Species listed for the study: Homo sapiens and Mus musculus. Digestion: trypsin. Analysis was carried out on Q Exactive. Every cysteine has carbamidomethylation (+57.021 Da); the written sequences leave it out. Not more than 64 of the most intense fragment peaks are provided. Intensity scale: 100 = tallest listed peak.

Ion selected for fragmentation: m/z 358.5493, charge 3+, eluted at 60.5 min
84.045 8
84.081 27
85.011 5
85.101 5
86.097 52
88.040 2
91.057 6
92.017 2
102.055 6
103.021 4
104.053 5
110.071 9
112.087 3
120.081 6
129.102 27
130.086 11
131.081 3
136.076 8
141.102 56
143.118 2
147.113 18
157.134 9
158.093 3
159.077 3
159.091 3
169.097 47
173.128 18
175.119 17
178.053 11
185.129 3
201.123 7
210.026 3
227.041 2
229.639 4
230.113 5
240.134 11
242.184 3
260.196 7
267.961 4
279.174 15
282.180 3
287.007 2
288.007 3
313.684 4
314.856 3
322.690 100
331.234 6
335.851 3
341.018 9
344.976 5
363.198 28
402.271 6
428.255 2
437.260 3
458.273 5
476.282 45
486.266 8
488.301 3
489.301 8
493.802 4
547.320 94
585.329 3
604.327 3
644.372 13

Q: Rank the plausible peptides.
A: SLREVSAALK
How sure: firm, 99%
Could also be: none

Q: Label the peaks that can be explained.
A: immonium E-H2O at 84.05 | immonium K-NH3 at 84.08 | immonium L/I at 86.10 | immonium E at 102.06 | immonium R-NH3 at 112.09 | y1-H2O at 129.10 | y1-NH3 at 130.09 | y1 at 147.11 | a2 at 173.13 | b2 at 201.12 | int. SAA at 230.11 | y2-H2O at 242.18 | y2 at 260.20 | y3 at 331.23 | b7-H2O^2 at 363.20 | y4 at 402.27 | y8-H2O^2 at 428.26 | y8^2 at 437.26 | a4 at 458.27 | b4 at 486.27 | y5 at 489.30 | y9^2 at 493.80 | b5 at 585.33

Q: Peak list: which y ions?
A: y1, y2, y3, y4, y5, y8 and y9.

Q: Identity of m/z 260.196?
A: m/z 260.196 is y2: the last 2 residues (LK), charge 1+.

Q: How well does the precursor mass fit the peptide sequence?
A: The m/z should be 358.5486 in theory, so the error is +1.9 ppm.